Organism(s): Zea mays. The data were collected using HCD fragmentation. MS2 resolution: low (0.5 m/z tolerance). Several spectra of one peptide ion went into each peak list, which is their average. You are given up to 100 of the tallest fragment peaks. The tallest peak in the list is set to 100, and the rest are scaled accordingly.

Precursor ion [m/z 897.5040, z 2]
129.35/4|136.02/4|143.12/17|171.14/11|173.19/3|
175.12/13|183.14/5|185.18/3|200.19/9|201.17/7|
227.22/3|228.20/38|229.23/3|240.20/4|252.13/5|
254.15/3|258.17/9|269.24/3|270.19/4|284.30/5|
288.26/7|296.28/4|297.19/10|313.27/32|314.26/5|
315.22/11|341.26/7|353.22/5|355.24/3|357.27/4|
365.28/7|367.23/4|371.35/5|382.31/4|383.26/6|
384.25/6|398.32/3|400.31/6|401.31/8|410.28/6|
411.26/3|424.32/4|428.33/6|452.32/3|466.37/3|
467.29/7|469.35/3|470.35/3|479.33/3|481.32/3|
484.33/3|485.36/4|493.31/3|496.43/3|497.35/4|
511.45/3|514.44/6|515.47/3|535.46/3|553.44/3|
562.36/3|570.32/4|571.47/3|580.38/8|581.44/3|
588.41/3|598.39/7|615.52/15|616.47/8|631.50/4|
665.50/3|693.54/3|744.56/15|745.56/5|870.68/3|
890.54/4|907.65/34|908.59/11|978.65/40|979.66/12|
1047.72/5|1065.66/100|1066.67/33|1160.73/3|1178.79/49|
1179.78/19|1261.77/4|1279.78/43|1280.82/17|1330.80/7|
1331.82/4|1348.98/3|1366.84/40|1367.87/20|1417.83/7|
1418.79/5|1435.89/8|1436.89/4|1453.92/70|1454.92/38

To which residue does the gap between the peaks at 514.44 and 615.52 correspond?
The distance between the peaks is 101.08, which fits the residue mass of threonine (T), 101.05.

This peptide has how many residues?
Peptide length = 17 residues.

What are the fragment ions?
175.12: y1, 288.26: y2, 401.31: y3, 514.44: y4, 615.52: y5, 744.56: y6, 907.65: y7, 978.65: y8, 1065.66: y9, 1178.79: y10, 1279.78: y11, 1366.84: y12, 1453.92: y13, 171.14: b2, 228.20: b3, 341.26: b4, 428.33: b5, 616.47: b7, 496.43: y4-18, 890.54: y7-17, 1047.72: y9-18, 1160.73: y10-18, 1261.77: y11-18, 1435.89: y13-18, 410.28: b5-18, 143.12: a2, 200.19: a3, 313.27: a4, 400.31: a5, 588.41: a7, 745.56: y6 13C, 908.59: y7 13C, 979.66: y8 13C, 1066.67: y9 13C, 1179.78: y10 13C, 1367.87: y12 13C, 1454.92: y13 13C

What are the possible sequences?
LGGISSTLSAYETLLLR, 0.99

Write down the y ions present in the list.
y1, y2, y3, y4, y5, y6, y7, y8, y9, y10, y11, y12 and y13.

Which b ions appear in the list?
b2, b3, b4, b5 and b7.